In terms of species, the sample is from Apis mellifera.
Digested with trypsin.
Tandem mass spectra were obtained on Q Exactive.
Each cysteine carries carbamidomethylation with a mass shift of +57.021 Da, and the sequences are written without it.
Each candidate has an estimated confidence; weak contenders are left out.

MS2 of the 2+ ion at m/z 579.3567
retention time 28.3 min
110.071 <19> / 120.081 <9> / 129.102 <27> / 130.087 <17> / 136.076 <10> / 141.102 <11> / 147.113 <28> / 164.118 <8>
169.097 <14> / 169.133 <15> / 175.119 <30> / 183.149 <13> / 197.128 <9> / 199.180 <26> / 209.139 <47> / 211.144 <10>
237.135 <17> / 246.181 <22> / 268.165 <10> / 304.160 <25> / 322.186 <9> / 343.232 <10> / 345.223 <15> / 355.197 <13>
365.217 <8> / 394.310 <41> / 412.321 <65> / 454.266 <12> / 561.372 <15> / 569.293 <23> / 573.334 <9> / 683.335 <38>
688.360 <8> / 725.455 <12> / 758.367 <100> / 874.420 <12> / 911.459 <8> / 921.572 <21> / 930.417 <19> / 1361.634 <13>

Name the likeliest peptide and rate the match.
HVPVPVSVPVK
Posterior probability: 99%

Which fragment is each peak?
{"209.14": "a(2)", "147.11": "y(1)", "129.10": "y(1)-H2O", "246.18": "y(2)", "921.57": "y(9)", "110.07": "immonium H", "237.14": "b(2)", "130.09": "y(1)-NH3", "725.46": "y(7)", "343.23": "y(3)"}